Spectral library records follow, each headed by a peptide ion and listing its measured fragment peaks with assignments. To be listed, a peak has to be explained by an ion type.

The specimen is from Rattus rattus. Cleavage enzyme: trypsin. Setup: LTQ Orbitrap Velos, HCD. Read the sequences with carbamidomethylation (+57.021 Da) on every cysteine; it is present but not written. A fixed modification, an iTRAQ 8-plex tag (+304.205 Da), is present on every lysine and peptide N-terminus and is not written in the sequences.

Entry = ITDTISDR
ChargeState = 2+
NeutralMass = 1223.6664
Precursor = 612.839
m/z | Height (%) | annotation
112.087 | 13.4 | immonium R-NH3
158.092 | 36.7 | y1-NH3
175.119 | 100.0 | y1
273.119 | 14.1 | y2-NH3
290.148 | 6.6 | y2
300.119 | 19.3 | TDT-H2O internal
305.208 | 5.0 | whole tag
312.155 | 9.4 | DTI-H2O internal
318.129 | 13.7 | TDT internal
330.167 | 4.2 | DTI internal
360.151 | 17.5 | y3-NH3
377.178 | 13.9 | y3
390.297 | 4.4 | a1
418.294 | 12.7 | b1
490.262 | 8.3 | y4
591.310 | 22.1 | y5
634.368 | 10.9 | b3
How sure: 99%

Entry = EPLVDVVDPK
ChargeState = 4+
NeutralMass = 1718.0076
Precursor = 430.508
m/z | Height (%) | annotation
274.687 | 76.6 | y2^2
305.207 | 6.2 | whole tag
310.211 | 3.5 | PLV internal
314.171 | 10.9 | VDV internal
323.195 | 3.9 | y3-H2O^2
332.199 | 7.2 | y3^2
406.257 | 7.7 | a1
425.238 | 22.2 | PLVD internal
434.252 | 100.0 | b1
451.316 | 28.4 | y1
524.308 | 10.5 | PLVDV internal
531.302 | 6.4 | b2
548.367 | 72.2 | y2
644.389 | 34.0 | b3
663.393 | 14.9 | y3
743.456 | 10.3 | b4
858.484 | 45.2 | b5
957.556 | 4.4 | b6
958.549 | 6.4 | y6-H2O
How sure: 99%